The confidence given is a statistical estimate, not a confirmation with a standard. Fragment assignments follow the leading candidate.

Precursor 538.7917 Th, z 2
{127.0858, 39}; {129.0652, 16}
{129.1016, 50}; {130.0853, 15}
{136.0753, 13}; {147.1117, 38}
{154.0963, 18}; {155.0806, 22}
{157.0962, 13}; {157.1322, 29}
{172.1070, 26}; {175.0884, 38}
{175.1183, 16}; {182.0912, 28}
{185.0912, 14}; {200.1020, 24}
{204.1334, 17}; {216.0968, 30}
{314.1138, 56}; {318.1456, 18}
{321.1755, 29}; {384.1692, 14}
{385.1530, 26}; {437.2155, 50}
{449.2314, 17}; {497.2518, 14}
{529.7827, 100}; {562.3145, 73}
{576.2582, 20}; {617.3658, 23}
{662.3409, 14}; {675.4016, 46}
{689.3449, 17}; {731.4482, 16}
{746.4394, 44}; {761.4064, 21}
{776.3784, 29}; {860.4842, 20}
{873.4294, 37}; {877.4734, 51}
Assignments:
147.1117  y1 +K
321.1755  y3 +SS
449.2314  y4 +Q
562.3145  y5 +L
675.4016  y6 +I
746.4394  y7 +A
877.4734  y8 +M
200.1020  b2 +QA
129.1016  y1-H2O
130.0853  y1-NH3
182.0912  b2-H2O
314.1138  b3-NH3
384.1692  b4-H2O
385.1530  b4-NH3
497.2518  b5-H2O
172.1070  a2
529.7827  precursor-H2O(2+)
216.0968  int(QS)
Top hit: QAMAILQSSK
Estimated confidence: 99%
Lower-ranked matches: -
Theoretical neutral mass: 1075.5696 Da; Mass error: -0.7 ppm; Share of listed intensity explained: 58%; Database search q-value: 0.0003; Order not fixed by the main ion series: Q1-A2

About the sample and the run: The sample was digested using trypsin. Spectra were recorded on Orbitrap Exploris 480 using HCD fragmentation.